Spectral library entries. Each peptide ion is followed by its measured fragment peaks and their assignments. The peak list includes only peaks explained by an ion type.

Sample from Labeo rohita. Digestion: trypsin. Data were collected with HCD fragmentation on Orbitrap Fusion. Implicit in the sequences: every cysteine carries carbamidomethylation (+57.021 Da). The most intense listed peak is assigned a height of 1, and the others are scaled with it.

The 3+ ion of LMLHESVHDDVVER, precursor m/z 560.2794
102.054 0.25 (Imm-E)
110.070 1.00 (Imm-H)
175.118 0.73 (y1)
217.135 0.81 (a2)
245.130 0.35 (b2)
403.226 0.22 (y3)
435.203 0.36 (y7^2+)
441.206 0.39 (y11^3+)
478.900 0.32 (y12^3+)
522.580 0.22 (y13^3+)
592.778 0.24 (y10^2+)
617.319 0.44 (y5)
661.305 0.93 (y11^2+)
717.850 0.44 (y12^2+)
718.350 0.56 (y12^2+ iso1)
732.345 0.66 (y6)
851.386 0.42 (y7-18)
869.399 0.35 (y7)
1184.563 0.25 (y10)
ID confidence: 0.99

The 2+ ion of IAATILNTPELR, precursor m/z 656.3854
157.132 0.23 (a2)
173.090 0.06 (int(AT))
175.117 0.12 (y1)
185.126 0.49 (b2)
187.142 0.09 (int(TI-28))
199.179 0.05 (int(IL-28))
215.138 0.06 (int(TI))
226.117 0.06 (int(AAT-18))
227.100 0.04 (int(PE))
227.174 0.05 (int(IL))
244.127 0.07 (int(AAT))
256.163 0.17 (b3)
288.200 0.14 (y2)
339.200 0.36 (b4-18)
357.210 0.24 (b4)
442.298 0.07 (a5)
452.282 0.14 (b5-18)
470.293 0.09 (b5)
514.294 0.21 (y4)
615.340 0.17 (y5)
711.374 0.04 (y6-18)
712.356 0.07 (y6-17)
729.382 0.62 (y6)
824.459 0.06 (y7-18)
825.437 0.08 (y7-17)
842.465 1.00 (y7)
955.547 0.36 (y8)
1056.595 0.29 (y9)
1127.628 0.33 (y10)
1198.659 0.11 (y11)
ID confidence: 0.99

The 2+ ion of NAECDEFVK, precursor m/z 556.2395
102.054 0.19 (Imm-E)
120.080 0.46 (Imm-F)
129.101 0.78 (y1-18)
130.085 0.50 (y1-17)
133.042 0.23 (Imm-C(cam))
147.112 0.77 (y1)
158.091 1.00 (a2)
169.059 0.19 (b2-17)
186.086 0.56 (b2)
246.180 0.37 (y2)
315.126 0.32 (b3)
522.288 0.30 (y4)
637.312 0.35 (y5)
797.345 0.95 (y6)
908.381 0.25 (y7-18)
926.386 0.96 (y7)
997.430 0.33 (y8)
ID confidence: 0.99

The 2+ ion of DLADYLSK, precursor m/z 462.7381
129.101 0.09 (y1-18)
130.086 0.04 (y1-17)
136.075 0.20 (Imm-Y)
147.112 0.08 (y1)
201.122 1.00 (a2)
216.135 0.03 (y2-18)
229.117 0.11 (b2)
234.143 0.22 (y2)
347.225 0.06 (y3)
350.133 0.12 (int(ADY))
510.288 0.08 (y4)
625.312 0.08 (y5)
696.349 0.33 (y6)
ID confidence: 0.99

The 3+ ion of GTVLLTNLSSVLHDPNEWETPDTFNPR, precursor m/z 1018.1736
120.079 0.16 (Imm-F)
159.090 0.16 (Imm-W)
240.133 1.00 (b3-18)
258.143 0.30 (b3)
343.233 0.14 (a4)
371.226 0.36 (b4)
423.707 0.15 (y7^2+)
456.311 0.16 (a5)
466.301 0.14 (b5-18)
484.308 0.15 (b5)
634.320 0.39 (y5)
749.339 0.17 (y6)
846.401 0.84 (y7)
947.443 0.36 (y8)
984.445 0.14 (y16^2+)
1076.492 0.34 (y9)
1077.510 0.24 (y18^2+)
1121.001 0.30 (y19^2+)
1177.553 0.30 (y20^2+)
1234.577 0.20 (y21^2+)
1262.564 0.21 (y10)
1285.092 0.72 (y22^2+)
1341.643 0.29 (y23^2+)
1602.701 0.47 (y13)
ID confidence: 0.99